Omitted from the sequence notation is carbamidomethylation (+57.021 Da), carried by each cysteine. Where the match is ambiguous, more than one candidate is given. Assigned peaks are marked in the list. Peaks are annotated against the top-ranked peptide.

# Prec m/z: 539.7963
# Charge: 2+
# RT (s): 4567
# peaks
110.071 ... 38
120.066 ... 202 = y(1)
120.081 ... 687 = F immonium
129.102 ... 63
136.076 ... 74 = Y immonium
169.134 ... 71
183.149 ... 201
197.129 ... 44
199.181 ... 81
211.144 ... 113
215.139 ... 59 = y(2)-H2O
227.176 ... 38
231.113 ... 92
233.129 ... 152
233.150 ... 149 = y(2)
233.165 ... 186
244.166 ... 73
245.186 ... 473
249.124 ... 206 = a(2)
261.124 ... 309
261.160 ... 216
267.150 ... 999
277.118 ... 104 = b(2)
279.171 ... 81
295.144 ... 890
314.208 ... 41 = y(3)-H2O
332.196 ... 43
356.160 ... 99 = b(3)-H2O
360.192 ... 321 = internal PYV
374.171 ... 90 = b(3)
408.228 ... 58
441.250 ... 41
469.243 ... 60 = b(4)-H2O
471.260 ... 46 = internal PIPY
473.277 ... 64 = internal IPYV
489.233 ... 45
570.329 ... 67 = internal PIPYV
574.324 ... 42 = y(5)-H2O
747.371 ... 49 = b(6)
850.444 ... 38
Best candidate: EFPIPYVLT 0.99
PTMs: none | Theoretical neutral mass: 1077.5746 Da | Share of listed intensity explained: 35% | Backbone bonds with an ion: 5 of 8 | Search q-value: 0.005 | Termini: one end was not made by the enzyme | Order not fixed by the main ion series: E1-F2, I4-Y6

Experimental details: The digest was prepared with trypsin. Instrument: Orbitrap Exploris 480, HCD.